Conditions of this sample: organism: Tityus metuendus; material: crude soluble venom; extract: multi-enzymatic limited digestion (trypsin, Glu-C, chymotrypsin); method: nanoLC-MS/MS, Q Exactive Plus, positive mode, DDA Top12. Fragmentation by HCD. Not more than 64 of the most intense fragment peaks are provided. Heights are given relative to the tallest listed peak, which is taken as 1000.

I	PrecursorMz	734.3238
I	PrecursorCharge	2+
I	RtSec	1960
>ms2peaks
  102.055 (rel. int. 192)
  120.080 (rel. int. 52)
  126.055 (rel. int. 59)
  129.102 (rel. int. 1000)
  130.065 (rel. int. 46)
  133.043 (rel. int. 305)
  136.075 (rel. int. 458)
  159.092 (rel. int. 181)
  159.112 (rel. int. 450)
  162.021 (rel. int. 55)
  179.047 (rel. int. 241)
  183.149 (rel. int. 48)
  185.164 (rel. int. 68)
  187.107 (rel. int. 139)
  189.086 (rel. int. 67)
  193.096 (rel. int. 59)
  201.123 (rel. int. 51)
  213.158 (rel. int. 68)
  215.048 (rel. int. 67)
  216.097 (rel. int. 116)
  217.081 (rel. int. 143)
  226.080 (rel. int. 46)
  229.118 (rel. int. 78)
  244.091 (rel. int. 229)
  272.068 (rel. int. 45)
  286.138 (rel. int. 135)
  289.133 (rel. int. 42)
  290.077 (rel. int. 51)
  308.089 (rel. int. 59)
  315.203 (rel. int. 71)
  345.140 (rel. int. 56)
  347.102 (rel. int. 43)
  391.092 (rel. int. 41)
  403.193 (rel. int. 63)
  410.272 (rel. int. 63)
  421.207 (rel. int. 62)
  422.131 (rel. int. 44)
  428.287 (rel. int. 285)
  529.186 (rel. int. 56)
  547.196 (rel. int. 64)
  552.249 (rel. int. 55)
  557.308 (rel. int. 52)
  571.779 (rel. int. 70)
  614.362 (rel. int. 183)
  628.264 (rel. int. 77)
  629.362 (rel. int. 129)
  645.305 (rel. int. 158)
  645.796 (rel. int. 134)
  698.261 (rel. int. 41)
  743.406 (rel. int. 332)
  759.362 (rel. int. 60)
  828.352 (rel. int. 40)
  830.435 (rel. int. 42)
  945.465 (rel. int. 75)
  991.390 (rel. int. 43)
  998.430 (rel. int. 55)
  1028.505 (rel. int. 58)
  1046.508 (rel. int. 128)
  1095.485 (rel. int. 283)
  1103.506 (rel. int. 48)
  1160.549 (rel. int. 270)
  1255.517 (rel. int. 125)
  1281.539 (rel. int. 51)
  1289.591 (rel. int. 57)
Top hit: SVKLWESDTNECG (confident, 99%)
Mods: none
Elemental formula: C61H94N16O24S
Bond coverage: 10 of 12
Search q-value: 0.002
Observed mass: 1466.633 Da
Order taken from the database: S1-V2, C12-G13
Interpreted peaks:
102.055: E immonium
159.092: W immonium
159.112: a_2+
179.047: y_2+
187.107: b_2+
290.077: y_3-H2O+
308.089: y_3+
315.203: b_3+
345.140: internal-TNE
347.102: internal-NEC
410.272: b_4-H2O+
422.131: y_4+
428.287: b_4+
557.308: internal-KLWE
571.779: b_10-H2O++
614.362: b_5+
645.305: b_11++
743.406: b_6+
830.435: b_7+
945.465: b_8+
1028.505: b_9-H2O+
1046.508: b_9+
1160.549: b_10+
1281.539: y_11+
1289.591: b_11+